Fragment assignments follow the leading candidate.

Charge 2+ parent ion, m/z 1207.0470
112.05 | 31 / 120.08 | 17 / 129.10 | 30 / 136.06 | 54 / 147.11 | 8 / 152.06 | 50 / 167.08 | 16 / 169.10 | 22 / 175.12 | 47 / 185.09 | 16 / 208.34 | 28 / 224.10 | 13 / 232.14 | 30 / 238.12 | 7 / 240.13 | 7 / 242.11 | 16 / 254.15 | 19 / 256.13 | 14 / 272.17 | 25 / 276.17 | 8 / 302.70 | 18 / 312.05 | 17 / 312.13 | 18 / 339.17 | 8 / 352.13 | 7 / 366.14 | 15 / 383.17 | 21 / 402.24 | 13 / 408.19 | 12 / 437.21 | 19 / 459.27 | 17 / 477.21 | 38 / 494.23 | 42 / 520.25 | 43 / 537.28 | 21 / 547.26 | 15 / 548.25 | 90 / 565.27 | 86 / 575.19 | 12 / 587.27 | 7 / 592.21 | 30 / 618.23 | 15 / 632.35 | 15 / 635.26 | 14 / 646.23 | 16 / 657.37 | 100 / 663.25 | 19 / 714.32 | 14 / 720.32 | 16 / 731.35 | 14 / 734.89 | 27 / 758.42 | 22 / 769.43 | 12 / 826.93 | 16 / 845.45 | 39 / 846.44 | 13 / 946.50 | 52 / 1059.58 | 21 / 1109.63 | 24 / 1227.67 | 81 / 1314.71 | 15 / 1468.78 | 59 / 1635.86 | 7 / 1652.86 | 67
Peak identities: int PS-18 167.08; int AP 169.10; y1 175.12; int PS 185.09; int SPG-18 224.10; y2 232.14; int APS-18 238.12; int SPG 242.11; b3-98 254.15; int APS 256.13; int PSPG 339.17; b3 352.13; y4 402.24; y5 459.27; b6-98 592.21; y7 657.37; b7-98 663.25; y16^2 734.89; y8 758.42; y18^2 826.93; y9 845.45; y10 946.50; y11 1059.58; y13 1227.67; y14 1314.71; y16 1468.78; y18-17 1635.86; y18 1652.86
Call: S[+79.9663]LAS[+79.9663]NGAPSPGSPALTSTPTGGLGR (confidence 0.99)
Modifications: phosphorylation on S1 and phosphorylation on S4; Elemental formula: C94H159N29O41P2; Calculated mass: 2412.0723 Da; Matched intensity: 48%; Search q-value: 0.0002; Protein: Rho GTPase activator (NCU00196, U9W393); Residues: 413-437; Protein's organism: Neurospora crassa; Residues whose order the peaks leave open: S1-A3, S4-A7, P8-S9, P10-G11, P13-A14, P19-T20, G22-L23

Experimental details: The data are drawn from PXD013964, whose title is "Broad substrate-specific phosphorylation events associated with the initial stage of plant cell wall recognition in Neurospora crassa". Species of origin: Neurospora crassa. Experimental condition: strain: FGSC 2489; genotype: wild type; medium: Vogel's salts, pre-grown on 2% sucrose; treatment: D-glucose; dose: 2 mM; time: 2 minute; extract: IMAC phosphopeptide enrichment. Digest: trypsin. What were the spectra measured on? Q Exactive.